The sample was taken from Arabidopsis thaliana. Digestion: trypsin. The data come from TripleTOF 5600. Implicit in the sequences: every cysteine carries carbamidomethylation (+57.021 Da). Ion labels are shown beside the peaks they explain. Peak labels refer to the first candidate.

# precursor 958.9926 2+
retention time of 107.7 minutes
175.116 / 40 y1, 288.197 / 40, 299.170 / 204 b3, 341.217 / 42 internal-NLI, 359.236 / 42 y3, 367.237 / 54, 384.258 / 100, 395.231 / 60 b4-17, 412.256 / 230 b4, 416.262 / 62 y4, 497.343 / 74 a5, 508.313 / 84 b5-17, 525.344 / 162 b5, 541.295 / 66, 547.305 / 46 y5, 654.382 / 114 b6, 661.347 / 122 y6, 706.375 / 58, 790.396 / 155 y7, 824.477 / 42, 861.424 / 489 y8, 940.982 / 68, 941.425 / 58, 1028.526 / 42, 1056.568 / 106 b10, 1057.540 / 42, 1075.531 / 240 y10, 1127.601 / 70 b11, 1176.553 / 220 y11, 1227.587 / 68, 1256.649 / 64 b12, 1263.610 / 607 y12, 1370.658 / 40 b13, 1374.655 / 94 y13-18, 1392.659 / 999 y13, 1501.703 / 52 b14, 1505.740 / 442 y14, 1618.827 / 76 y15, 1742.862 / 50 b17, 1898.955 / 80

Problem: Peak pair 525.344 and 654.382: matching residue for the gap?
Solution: The difference is 129.038, which corresponds to glutamate (E), residue mass 129.043.

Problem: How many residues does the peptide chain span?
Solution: 18 residues in total.

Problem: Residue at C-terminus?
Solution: Arginine, i.e. R.

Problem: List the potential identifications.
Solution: IANLIESTDVAENMGALR (almost certain, 99%)

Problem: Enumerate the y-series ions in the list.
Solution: y1, y3, y4, y5, y6, y7, y8, y10, y11, y12, y13, y14 and y15.